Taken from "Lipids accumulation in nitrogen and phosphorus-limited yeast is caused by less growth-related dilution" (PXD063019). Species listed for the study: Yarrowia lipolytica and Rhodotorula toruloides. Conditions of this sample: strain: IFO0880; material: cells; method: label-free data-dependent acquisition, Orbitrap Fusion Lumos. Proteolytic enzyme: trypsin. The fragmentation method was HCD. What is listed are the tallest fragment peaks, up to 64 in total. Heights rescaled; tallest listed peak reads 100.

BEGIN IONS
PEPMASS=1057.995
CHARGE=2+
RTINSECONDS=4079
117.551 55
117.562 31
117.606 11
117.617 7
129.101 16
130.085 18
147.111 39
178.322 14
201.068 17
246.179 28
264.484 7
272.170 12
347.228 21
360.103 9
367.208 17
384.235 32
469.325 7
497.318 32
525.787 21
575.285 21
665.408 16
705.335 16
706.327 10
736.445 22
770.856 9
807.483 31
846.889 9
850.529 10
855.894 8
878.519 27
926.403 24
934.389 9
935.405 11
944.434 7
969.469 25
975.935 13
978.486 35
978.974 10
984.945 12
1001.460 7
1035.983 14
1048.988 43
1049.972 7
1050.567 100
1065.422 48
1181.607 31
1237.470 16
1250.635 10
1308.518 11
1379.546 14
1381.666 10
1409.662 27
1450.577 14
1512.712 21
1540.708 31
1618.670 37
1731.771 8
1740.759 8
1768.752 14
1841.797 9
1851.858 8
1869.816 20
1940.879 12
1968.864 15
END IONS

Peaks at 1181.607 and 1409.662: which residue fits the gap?
The observed gap, 228.055, agrees with the residue mass of cysteine (C) with N-ethylmaleimide, 228.057.

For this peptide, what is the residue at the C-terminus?
K, lysine.

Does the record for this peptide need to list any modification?
Yes. The peptide carries the following: N-ethylmaleimide on C13 and N-ethylmaleimide on C15.

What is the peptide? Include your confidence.
1. LNRLPAAAAGDMC[+125.0477]MC[+125.0477]TVK (almost certain, 99%)

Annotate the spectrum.
y1-H2O: 129.101
y1-NH3: 130.085
y1: 147.111
y2: 246.179
y3: 347.228
internal MC[+125.0477]: 360.103
b3-NH3: 367.208
b3: 384.235
a4: 469.325
b4: 497.318
b11++: 525.787
y4: 575.285
b6: 665.408
b13++: 705.335
y5: 706.327
b7: 736.445
b14++: 770.856
b8: 807.483
a9: 850.529
b9: 878.519
b16-H2O++: 926.403
y6: 934.389
b16++: 935.405
y16++: 944.434
b17-H2O++: 975.935
b17++: 984.945
y17++: 1001.460
precursor-H2O++: 1048.988
b11: 1050.567
y7: 1065.422
b12: 1181.607
y9: 1237.470
y10: 1308.518
y11: 1379.546
a13: 1381.666
b13: 1409.662
y12: 1450.577
a14: 1512.712
b14: 1540.708
y14: 1618.670
y15: 1731.771
a15: 1740.759
b15: 1768.752
b16: 1869.816
a17: 1940.879
b17: 1968.864

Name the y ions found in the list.
y1, y2, y3, y4, y5, y6, y7, y9, y10, y11, y12, y14, y15, y16 and y17.

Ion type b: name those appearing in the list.
b3, b4, b6, b7, b8, b9, b11, b12, b13, b14, b15, b16 and b17.

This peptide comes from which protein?
60S ribosomal protein l23 (FGENESH: predicted gene_9.274, A0A061AUT5, Rhodotorula toruloides), residues 50 to 67.